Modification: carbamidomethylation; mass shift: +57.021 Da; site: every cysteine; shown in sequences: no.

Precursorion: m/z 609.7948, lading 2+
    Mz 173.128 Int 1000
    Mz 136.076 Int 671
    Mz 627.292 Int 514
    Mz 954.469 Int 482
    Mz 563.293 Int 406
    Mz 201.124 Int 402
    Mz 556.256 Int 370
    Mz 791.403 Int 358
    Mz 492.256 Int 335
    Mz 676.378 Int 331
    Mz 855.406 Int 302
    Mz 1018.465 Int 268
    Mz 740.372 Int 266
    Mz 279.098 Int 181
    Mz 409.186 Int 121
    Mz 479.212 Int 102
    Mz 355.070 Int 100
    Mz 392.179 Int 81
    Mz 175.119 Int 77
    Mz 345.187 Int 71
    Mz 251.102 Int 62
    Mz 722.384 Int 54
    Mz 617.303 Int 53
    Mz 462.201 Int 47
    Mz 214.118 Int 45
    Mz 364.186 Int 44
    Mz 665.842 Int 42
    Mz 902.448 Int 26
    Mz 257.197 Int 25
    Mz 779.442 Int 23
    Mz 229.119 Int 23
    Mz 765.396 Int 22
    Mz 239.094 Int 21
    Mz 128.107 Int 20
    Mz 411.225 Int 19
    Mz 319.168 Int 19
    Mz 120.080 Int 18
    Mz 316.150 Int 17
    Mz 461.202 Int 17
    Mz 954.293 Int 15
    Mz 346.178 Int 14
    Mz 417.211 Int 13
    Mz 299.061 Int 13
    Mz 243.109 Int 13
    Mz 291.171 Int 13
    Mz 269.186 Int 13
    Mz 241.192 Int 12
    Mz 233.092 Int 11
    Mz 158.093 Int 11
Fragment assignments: 175.119 = y1 | 409.186 = y3 | 556.256 = y4 | 627.292 = y5 | 740.372 = y6 | 855.406 = y7 | 1018.465 = y8 | 201.124 = b2 | 364.186 = b3 | 479.212 = b4 | 158.093 = y1-NH3 | 345.187 = y3-CH4SO | 492.256 = y4-CH4SO | 563.293 = y5-CH4SO | 676.378 = y6-CH4SO | 791.403 = y7-CH4SO | 954.469 = y8-CH4SO | 346.178 = b3-H2O | 461.202 = b4-H2O | 173.128 = a2 | 229.119 = DL internal | 251.102 = YD-CO internal | 279.098 = YD internal | 392.179 = LYD internal | 120.080 = immonium F | 136.076 = immonium Y
Proposed sequence: SLYDLAFSM[+15.9949]R
Confidence: almost certain
Not ruled out: n/a
Elemental formula: C54H83N13O17S
Theoretical neutral mass: 1217.5751 Da
Explained intensity: 91%
Backbone bonds with an ion: 7 of 9
Protein: AT05261p (CG31652, Q58CJ1)
Location: 1425-1434
Stretches of unproven order: S1-L2, S8-M9

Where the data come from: The biological source of the sample is Drosophila melanogaster. Experimental condition: strain: w1118; material: sperm from seminal vesicles; time: 7 days old; medium: cornmeal medium. Enzyme used for proteolysis: trypsin. Instrument = Q Exactive.